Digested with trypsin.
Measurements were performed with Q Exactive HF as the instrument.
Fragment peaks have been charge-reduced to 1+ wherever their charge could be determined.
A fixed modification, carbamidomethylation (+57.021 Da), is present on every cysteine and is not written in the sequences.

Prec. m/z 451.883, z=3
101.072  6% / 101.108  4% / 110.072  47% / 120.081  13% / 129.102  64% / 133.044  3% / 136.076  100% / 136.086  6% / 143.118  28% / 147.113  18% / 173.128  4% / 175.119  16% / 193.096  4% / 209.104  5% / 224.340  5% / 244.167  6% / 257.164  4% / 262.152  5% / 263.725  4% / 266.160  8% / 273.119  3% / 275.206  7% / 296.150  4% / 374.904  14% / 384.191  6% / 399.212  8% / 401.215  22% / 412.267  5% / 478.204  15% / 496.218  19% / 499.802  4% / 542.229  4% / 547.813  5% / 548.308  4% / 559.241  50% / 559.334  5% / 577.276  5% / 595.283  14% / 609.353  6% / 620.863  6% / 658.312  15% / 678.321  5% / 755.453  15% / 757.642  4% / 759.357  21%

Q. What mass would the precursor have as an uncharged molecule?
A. 1352.627 Da [(m/z − 1.00728) × 3].

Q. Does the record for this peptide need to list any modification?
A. Nope.

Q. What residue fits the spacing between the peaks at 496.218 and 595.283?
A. The gap equals 99.065 and corresponds to valine (V), which has a residue mass of 99.068.

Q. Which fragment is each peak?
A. H immonium = 110.072 | C(cam) immonium = 133.044 | y1 = 175.119 | b2 = 209.104 | y2 = 262.152 | y3 = 399.212 | b5-H2O = 478.204 | b5 = 496.218 | y4 = 559.241 | b6-H2O = 577.276 | b6 = 595.283 | y5 = 658.312 | b7-H2O = 678.321 | y6 = 759.357

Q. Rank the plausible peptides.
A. HADATVTVCHSR
Confidence in the match: 99%
Lower-ranked matches: none

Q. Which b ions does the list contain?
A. b2, b5 and b6.

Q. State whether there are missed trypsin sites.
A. None present.

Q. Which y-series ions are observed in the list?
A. y1, y2, y3, y4, y5 and y6.

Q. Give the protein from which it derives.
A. C-1-tetrahydrofolate synthase, cytoplasmic (VDGE_01520, A0A444RVC0), residues 270 to 281 (other genes whose proteins hold it: 1).